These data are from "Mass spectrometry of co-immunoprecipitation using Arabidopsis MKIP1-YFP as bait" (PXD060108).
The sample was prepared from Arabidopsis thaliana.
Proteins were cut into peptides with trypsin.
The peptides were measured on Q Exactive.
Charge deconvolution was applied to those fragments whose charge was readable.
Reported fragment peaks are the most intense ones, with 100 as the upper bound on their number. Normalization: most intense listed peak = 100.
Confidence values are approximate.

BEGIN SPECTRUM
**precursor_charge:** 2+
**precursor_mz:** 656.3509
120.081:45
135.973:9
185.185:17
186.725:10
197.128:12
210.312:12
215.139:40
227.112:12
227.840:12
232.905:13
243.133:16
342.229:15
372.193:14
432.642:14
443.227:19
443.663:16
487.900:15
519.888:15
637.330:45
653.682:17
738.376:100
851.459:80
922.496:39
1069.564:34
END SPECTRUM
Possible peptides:
- EIFAITGQTGFK | fairly high, 90%
Modified residues: none
Molecular formula: C61H94N14O18
Intensity explained: 70%
Backbone bonds with an ion: 5 of 11
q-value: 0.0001
Precursor neutral mass: 1310.687 Da
Stretches of unproven order: E1-I2, G7-K12
Peak identities: {"immonium F": 120.081, "a2": 215.139, "b2": 243.133, "b3-H2O": 372.193, "b4-H2O": 443.227, "y6": 637.330, "y7": 738.376, "y8": 851.459, "y9": 922.496, "y10": 1069.564}